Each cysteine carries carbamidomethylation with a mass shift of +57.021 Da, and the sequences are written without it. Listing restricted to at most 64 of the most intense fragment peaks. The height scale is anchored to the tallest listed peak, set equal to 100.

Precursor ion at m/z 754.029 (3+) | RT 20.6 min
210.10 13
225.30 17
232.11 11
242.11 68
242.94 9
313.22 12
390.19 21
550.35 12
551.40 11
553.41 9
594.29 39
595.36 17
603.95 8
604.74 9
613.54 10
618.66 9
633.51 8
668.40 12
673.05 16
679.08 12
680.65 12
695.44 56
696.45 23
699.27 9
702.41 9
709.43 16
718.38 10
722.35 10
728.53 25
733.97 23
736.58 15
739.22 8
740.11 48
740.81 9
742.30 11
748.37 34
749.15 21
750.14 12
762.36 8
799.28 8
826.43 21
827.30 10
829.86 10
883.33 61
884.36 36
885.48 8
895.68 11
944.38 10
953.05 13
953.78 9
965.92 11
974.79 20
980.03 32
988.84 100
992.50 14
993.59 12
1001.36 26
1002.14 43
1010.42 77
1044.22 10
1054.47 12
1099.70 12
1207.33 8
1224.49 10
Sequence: LQAGTNKYDSQK[Carbamyl]GMTGFGTGR
ID confidence: 80%
Alternative assignments: LQAGTNK[Carbamyl]YDSQKGMTGFGTGR, 10%
Same sequence; the site is what is uncertain.
Peak labels (best match): 232.11 y2; 390.19 y4; 594.29 y6; 695.44 y7; 826.43 y8; 883.33 y9; 1054.47 y10; 895.68 y16^2; 974.79 y18^2; 1010.42 y19^2; 242.11 b2; 313.22 b3; 603.95 b11^2; 748.37 p-H2O^3; 595.36 y6 iso1; 696.45 y7 iso1; 827.30 y8 iso1; 884.36 y9 iso1

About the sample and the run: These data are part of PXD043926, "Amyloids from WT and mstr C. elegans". Taxon: Caenorhabditis elegans. Sample conditions: strain: N2; genotype: wild type; material: whole worms; time: young adult; extract: amyloid enrichment (water-recovered, NaCl-precipitated insoluble fraction). The proteins were cleaved with trypsin. Setup: Orbitrap Fusion Lumos, HCD. Fragment masses are of low resolution, good to about 0.5 m/z.